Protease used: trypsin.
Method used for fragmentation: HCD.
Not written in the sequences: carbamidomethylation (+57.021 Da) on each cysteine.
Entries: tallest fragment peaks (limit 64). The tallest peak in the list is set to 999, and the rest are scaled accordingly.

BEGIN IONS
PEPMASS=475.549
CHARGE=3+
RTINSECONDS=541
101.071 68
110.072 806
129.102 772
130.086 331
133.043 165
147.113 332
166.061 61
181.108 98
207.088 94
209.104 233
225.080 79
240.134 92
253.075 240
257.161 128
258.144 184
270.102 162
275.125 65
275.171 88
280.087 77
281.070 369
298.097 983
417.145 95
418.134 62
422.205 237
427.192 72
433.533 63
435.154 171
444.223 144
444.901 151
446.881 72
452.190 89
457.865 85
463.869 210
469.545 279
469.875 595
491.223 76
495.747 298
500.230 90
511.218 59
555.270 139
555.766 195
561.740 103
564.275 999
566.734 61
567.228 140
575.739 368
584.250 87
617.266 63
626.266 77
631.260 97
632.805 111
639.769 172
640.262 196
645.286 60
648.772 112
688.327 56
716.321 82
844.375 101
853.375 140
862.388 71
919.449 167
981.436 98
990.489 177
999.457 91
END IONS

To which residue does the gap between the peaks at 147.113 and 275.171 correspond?
A gap of 128.058 fits glutamine (Q), residue mass 128.059.

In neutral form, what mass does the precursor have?
The m/z less the proton mass (1.00728), all multiplied by 3, is 1423.625 Da.

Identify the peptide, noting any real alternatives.
CHHATEREEQK
Reliability: 99%

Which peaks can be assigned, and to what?
101.071,imm. Q
110.072,imm. H
129.102,y1-H2O
130.086,y1-NH3
133.043,a1
147.113,y1
181.108,int(HA-CO)
209.104,int(HA)
257.161,y2-H2O
258.144,y2-NH3
270.102,a2
275.125,int(HH)
275.171,y2
280.087,b2-H2O
298.097,b2
417.145,b3-H2O
422.205,y10+++
435.154,b3
469.545,precursor-H2O+++
469.875,precursor-NH3+++
495.747,y8++
511.218,b8++
555.270,y9-H2O++
555.766,y9-NH3++
564.275,y9++
566.734,b9-H2O++
567.228,b9-NH3++
575.739,b9++
631.260,b10-NH3++
632.805,y10++
639.769,b10++
919.449,y7
990.489,y8